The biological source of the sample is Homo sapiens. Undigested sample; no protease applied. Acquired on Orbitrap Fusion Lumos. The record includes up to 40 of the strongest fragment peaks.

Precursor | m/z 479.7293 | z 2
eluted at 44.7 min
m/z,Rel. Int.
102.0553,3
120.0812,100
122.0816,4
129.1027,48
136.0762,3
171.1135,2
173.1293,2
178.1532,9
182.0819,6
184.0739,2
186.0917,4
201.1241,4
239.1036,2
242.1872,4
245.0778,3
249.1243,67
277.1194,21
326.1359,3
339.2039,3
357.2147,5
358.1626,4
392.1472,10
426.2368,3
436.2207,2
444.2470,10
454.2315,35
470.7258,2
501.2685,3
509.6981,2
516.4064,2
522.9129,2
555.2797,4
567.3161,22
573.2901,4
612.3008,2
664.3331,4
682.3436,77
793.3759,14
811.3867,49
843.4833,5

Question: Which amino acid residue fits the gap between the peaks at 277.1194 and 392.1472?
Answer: Observed difference: 115.0278. Matching residue: aspartate (D). Residue mass: 115.0269.

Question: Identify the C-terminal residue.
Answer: That is tyrosine (Y).

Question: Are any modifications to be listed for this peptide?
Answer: No modification to report.

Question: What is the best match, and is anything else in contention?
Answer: FEDIKSGY 99%

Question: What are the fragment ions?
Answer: 182.0819 [y1 +Y]; 239.1036 [y2 +G]; 326.1359 [y3 +S]; 454.2315 [y4 +K]; 567.3161 [y5 +I]; 682.3436 [y6 +D]; 811.3867 [y7 +E]; 277.1194 [b2 +FE]; 392.1472 [b3 +D]; 436.2207 [y4-H2O]; 664.3331 [y6-H2O]; 793.3759 [y7-H2O]; 249.1243 [a2]; 470.7258 [prec-H2O²⁺]; 242.1872 [internal IK]; 245.0778 [internal ED]; 357.2147 [internal DIK]; 358.1626 [internal EDI]; 444.2470 [internal DIKS]; 102.0553 [imm(E)]; 120.0812 [imm(F)]; 136.0762 [imm(Y)]

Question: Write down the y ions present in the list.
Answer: y1, y2, y3, y4, y5, y6 and y7.